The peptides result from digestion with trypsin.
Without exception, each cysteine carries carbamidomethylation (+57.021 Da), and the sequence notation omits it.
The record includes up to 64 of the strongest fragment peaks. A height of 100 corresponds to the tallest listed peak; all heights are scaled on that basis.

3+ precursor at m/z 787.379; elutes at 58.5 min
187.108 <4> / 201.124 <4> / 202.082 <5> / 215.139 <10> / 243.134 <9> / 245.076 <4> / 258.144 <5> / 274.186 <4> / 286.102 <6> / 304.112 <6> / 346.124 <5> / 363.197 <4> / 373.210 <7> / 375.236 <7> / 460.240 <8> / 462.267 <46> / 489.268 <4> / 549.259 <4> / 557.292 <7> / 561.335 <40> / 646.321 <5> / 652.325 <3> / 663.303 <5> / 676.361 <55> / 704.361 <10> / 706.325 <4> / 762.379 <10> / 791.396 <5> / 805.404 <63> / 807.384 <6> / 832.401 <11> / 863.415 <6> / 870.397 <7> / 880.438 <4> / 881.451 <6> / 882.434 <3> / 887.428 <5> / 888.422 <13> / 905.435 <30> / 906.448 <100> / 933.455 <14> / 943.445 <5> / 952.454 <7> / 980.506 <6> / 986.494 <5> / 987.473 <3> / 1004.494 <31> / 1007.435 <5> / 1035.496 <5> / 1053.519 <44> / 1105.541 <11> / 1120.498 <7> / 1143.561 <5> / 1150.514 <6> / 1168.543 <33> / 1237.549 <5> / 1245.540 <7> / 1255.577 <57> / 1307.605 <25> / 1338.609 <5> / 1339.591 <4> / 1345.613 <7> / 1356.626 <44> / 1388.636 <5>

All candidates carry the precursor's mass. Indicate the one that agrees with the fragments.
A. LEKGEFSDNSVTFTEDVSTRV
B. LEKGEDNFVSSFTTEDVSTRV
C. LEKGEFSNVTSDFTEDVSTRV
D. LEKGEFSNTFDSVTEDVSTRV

Option C, LEKGEFSNVTSDFTEDVSTRV.

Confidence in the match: confident
Labelled peaks:
* 187.108 = internal-VS
* 201.124 = internal-VT
* 202.082 = internal-SN
* 215.139 = a2
* 243.134 = b2
* 245.076 = internal-ED
* 258.144 = internal-EK
* 274.186 = y2
* 286.102 = internal-TSD-H2O
* 304.112 = internal-TSD
* 346.124 = internal-TED
* 375.236 = y3
* 462.267 = y4
* 557.292 = b5
* 561.335 = y5
* 676.361 = y6
* 704.361 = b6
* 791.396 = b7
* 805.404 = y7
* 887.428 = b8-H2O
* 905.435 = b8
* 906.448 = y8
* 986.494 = b9-H2O
* 987.473 = b9-NH3
* 1004.494 = b9
* 1053.519 = y9
* 1105.541 = b10
* 1168.543 = y10
* 1255.577 = y11
* 1307.605 = b12
* 1338.609 = y12-H2O
* 1339.591 = y12-NH3
* 1356.626 = y12